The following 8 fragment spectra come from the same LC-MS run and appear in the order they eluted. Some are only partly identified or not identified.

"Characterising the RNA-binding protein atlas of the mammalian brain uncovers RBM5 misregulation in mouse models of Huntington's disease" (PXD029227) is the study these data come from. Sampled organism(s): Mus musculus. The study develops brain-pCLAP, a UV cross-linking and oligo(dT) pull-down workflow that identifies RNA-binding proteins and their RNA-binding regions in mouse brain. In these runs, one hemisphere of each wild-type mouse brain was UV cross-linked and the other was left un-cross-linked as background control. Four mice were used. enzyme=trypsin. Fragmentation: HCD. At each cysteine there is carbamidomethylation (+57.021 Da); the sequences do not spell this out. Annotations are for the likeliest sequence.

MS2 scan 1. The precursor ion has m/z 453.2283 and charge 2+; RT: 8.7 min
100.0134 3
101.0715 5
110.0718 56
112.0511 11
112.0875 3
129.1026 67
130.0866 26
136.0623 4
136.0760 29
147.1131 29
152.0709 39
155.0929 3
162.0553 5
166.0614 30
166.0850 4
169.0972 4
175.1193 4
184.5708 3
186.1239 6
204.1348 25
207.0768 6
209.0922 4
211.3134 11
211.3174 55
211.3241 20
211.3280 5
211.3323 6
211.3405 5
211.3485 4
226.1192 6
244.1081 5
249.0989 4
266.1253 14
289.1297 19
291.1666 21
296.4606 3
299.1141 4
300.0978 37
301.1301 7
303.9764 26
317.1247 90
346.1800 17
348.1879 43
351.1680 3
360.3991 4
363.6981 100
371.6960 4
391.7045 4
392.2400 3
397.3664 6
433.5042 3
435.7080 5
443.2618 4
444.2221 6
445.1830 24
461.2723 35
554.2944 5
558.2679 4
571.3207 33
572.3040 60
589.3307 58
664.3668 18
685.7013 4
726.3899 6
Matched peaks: none made
Best hit: none found

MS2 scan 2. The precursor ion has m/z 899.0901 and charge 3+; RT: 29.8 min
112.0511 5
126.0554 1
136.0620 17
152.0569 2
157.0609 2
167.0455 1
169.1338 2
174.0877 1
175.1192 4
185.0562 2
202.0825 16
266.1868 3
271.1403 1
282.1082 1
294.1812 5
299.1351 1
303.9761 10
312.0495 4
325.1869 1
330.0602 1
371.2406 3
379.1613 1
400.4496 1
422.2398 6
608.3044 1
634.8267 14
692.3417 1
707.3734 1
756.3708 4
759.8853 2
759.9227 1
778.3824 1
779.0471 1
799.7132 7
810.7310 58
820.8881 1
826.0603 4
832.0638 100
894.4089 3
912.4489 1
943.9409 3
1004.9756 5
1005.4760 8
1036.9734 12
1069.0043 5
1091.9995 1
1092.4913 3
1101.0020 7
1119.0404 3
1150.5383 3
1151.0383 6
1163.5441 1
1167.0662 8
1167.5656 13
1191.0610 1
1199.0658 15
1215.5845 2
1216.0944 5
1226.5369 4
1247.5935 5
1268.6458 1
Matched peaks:
175.12 → y1 +R
371.24 → y3 +PV
1268.65 → y12
634.83 → y12²⁺
692.34 → y13²⁺ +D
756.37 → y15²⁺ +GA
820.89 → y16²⁺ +E
894.41 → y17²⁺ +M[+15.9949]
943.94 → y18²⁺ +V
1036.97 → y20²⁺ +GE
1101.00 → y21²⁺ +Q
1150.54 → y22²⁺ +V
1199.07 → y23²⁺ +P
799.71 → y23³⁺
1247.59 → y24²⁺ +P
832.06 → y24³⁺
202.08 → b2 +SN
299.14 → b3 +P
1004.98 → y20-CH4SO²⁺
1069.00 → y21-CH4SO²⁺
1092.00 → y21-H2O²⁺
1092.49 → y21-NH3²⁺
1167.07 → y23-CH4SO²⁺
1215.58 → y24-CH4SO²⁺
185.06 → b2-NH3
282.11 → b3-NH3
379.16 → b4-NH3
174.09 → a2
271.14 → a3
294.18 → int(PPV)
325.19 → int(PVQ)
422.24 → int(PPVQ)
608.30 → int(PPVQGE)
1005.48 → y20-CH4SO²⁺ 13C
1151.04 → y22²⁺ 13C
1167.57 → y23-CH4SO²⁺ 13C
1216.09 → y24-CH4SO²⁺ 13C
Best hit: SNPPVQGEVM[+15.9949]EGADNQGAGEQGRPVR - 0.99

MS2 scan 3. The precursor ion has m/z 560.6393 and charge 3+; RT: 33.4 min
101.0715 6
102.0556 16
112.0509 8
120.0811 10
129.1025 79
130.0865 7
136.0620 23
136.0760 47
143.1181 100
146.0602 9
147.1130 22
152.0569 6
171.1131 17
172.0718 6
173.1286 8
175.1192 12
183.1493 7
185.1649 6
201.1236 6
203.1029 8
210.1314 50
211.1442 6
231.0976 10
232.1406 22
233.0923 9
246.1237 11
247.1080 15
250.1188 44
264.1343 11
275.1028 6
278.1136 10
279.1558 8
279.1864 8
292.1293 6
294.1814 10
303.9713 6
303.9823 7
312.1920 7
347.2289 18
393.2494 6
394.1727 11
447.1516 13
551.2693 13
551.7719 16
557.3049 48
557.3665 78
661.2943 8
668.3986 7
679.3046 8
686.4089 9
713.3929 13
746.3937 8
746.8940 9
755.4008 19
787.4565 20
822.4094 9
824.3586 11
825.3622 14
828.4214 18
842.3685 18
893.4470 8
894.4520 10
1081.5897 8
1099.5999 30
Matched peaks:
147.11 → y1 +K
347.23 → y3 +TV
557.37 → y5 +PI
279.19 → y5²⁺
686.41 → y6 +E
787.46 → y7 +T
1099.60 → y11
755.40 → y15²⁺
171.11 → b2 +GL
822.41 → b9
893.45 → b10 +A
129.10 → y1-H2O
130.09 → y1-NH3
668.40 → y6-H2O
1081.59 → y11-H2O
746.39 → y15-H2O²⁺
143.12 → a2
294.18 → int(PIT-H2O)
312.19 → int(PIT)
102.06 → Imm-E
746.89 → y15-H2O²⁺ 13C
Best hit: GLNGQ[-17.0265]KPSGATEPITVK - 0.40 / GLN[-17.0265]GQKPSGATEPITVK - 0.35
The peaks do not settle the modification site.

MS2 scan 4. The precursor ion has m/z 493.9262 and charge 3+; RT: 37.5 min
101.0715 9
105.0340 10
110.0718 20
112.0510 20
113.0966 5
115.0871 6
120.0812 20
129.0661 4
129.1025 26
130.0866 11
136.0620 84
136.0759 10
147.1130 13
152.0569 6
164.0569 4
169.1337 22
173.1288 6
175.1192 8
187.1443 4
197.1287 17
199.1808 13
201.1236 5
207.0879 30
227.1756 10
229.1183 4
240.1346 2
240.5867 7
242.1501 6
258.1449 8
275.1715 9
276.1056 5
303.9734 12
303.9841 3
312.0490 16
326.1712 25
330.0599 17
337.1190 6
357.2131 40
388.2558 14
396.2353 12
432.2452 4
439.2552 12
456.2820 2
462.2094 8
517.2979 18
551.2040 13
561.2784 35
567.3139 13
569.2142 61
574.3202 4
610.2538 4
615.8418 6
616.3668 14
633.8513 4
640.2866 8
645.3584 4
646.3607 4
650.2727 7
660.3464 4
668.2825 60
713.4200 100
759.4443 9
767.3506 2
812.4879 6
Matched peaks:
147.11 → y1 +K
275.17 → y2 +Q
388.26 → y3 +L
517.30 → y4 +E
616.37 → y5 +V
713.42 → y6 +P
357.21 → y6²⁺
812.49 → y7 +V
456.28 → y8²⁺ +V
569.21 → b5
668.28 → b6 +V
767.35 → b7 +V
129.10 → y1-H2O
130.09 → y1-NH3
258.14 → y2-NH3
240.59 → b4-H2O²⁺
551.20 → b5-H2O
276.11 → b5-H2O²⁺
650.27 → b6-H2O
640.29 → a6
169.13 → int(VP-CO)
197.13 → int(VP)
201.12 → int(VE-CO)
229.12 → int(VE)
242.15 → int(LQ)
326.17 → int(PVE)
439.26 → int(PVEL)
567.31 → int(PVELQ)
101.07 → Imm-Q
110.07 → Imm-H
Best hit: HCP[+15.9949]SAVVPVELQK - 0.40 / H[+15.9949]CPSAVVPVELQK - 0.30
The peaks do not settle the modification site.

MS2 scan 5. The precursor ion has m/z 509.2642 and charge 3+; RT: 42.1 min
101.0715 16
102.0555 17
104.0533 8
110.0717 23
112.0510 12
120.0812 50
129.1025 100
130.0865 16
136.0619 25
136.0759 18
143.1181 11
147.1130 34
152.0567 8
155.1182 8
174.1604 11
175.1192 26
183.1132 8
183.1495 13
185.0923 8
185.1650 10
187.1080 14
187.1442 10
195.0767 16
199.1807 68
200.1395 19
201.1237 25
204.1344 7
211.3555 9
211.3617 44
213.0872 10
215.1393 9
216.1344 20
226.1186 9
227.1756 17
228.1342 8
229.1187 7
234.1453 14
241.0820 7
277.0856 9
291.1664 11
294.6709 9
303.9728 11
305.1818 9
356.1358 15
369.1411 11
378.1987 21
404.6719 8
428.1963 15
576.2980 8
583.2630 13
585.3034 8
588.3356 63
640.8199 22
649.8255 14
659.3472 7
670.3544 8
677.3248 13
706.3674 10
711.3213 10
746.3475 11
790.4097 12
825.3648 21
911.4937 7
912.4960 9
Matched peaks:
147.11 → y1 +K
204.13 → y2 +G
291.17 → y3 +S
378.20 → y4 +S
588.34 → y6 +PI
294.67 → y6²⁺
356.14 → b2 +HW[+31.9898]
583.26 → b4 +LN
711.32 → b5 +Q
825.36 → b6 +N
129.10 → y1-H2O
130.09 → y1-NH3
187.11 → y2-NH3
404.67 → b6-NH3²⁺
101.07 → Imm-Q
110.07 → Imm-H
Best hit: HW[+31.9898]LNQNLPISSGK - 0.90

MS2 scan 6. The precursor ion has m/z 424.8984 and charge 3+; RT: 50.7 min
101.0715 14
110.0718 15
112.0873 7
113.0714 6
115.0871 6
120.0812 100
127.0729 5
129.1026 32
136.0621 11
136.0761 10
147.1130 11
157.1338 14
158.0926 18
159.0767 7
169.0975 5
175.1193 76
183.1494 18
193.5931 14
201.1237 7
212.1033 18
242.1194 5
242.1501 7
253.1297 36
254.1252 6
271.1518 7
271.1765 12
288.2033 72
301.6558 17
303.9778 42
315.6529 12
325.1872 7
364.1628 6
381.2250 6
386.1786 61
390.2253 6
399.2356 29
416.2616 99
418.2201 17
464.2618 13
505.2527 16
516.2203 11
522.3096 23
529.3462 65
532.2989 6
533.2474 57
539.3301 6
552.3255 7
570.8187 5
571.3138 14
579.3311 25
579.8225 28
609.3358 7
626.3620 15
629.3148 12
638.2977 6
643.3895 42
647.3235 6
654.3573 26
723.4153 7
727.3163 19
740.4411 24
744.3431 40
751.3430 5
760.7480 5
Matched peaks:
175.12 → y1 +R
288.20 → y2 +L
416.26 → y3 +Q
529.35 → y4 +L
643.39 → y5 +N
740.44 → y6 +P
522.31 → y8²⁺ +RF
579.33 → y9²⁺ +N
386.18 → b3 +N[+0.9840]NR
193.59 → b3²⁺
533.25 → b4 +F
315.65 → b5²⁺ +P
744.34 → b6 +N
158.09 → y1-NH3
271.18 → y2-NH3
399.24 → y3-NH3
626.36 → y5-NH3
723.42 → y6-NH3
570.82 → y9-NH3²⁺
516.22 → b4-NH3
727.32 → b6-NH3
364.16 → b6-NH3²⁺
505.25 → a4
212.10 → int(PN)
242.15 → int(LQ)
271.15 → int(NR)
325.19 → int(PNL)
418.22 → int(NRF)
101.07 → Imm-Q
112.09 → Imm-R-NH3
120.08 → Imm-F
Best hit: N[+0.9840]NRFPNLQLR - 0.50 / NN[+0.9840]RFPNLQLR - 0.45
The peaks do not settle the modification site.

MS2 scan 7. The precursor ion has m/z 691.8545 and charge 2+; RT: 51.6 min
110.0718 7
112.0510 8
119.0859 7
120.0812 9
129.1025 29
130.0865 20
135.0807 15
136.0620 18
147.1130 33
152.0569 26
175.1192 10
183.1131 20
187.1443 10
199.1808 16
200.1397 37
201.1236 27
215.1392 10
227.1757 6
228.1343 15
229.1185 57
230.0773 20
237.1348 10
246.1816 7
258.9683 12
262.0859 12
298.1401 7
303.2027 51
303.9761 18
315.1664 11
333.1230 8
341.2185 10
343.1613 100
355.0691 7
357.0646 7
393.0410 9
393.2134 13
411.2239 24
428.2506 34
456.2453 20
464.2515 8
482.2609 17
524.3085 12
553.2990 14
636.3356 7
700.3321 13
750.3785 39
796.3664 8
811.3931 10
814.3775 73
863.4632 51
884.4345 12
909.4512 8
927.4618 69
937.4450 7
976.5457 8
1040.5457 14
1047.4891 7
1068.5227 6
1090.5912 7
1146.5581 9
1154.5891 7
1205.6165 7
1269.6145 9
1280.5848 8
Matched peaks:
147.11 → y1 +K
246.18 → y2 +V
303.20 → y3 +G
700.33 → y6 +M[+31.9898]AY
814.38 → y7 +N
927.46 → y8 +L
1040.55 → y9 +L
1154.59 → y10 +N
1269.61 → y11 +D
229.12 → b2 +LD
343.16 → b3 +N
456.25 → b4 +L
129.10 → y1-H2O
130.09 → y1-NH3
201.12 → a2
315.17 → a3
428.25 → a4
199.18 → int(LL-CO)
200.14 → int(NL-CO)
227.18 → int(LL)
228.13 → int(NL)
230.08 → int(DN)
341.22 → int(NLL)
Best hit: LDNLLNM[+31.9898]AYGVK - 0.85

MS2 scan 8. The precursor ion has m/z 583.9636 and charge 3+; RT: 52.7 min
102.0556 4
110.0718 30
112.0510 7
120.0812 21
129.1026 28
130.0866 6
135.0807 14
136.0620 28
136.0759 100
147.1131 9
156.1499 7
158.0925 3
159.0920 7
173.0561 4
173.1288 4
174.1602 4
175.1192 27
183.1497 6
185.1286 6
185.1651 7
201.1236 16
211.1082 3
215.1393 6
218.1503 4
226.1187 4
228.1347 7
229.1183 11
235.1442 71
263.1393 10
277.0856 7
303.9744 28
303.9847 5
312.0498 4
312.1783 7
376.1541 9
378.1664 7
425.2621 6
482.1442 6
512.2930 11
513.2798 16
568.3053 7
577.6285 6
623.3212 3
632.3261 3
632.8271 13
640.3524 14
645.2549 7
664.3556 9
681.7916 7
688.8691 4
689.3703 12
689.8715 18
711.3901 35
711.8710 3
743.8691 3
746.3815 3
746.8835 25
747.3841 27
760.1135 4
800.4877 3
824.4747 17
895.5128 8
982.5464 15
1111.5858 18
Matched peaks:
175.12 → y1 +R
312.18 → y2 +H
425.26 → y3 +I
512.29 → y4 +S
640.35 → y5 +Q
711.39 → y6 +A
824.47 → y7 +I
895.51 → y8 +A
982.55 → y9 +S
1111.59 → y10 +E
743.87 → y13²⁺ +DLM[+15.9949]
263.14 → b2 +YV
378.17 → b3 +D
158.09 → y1-NH3
623.32 → y5-NH3
711.87 → y13-CH4SO²⁺
235.14 → a2
577.63 → precursor-H2O³⁺
173.13 → int(SI-CO)
185.13 → int(AI)
201.12 → int(SI)
229.12 → int(DL)
277.09 → int(M[+15.9949]E)
376.15 → int(DLM[+15.9949])
102.06 → Imm-E
110.07 → Imm-H
136.08 → Imm-Y
Best hit: YVDLM[+15.9949]ESAIAQSIHR via the M+1 peak - 0.99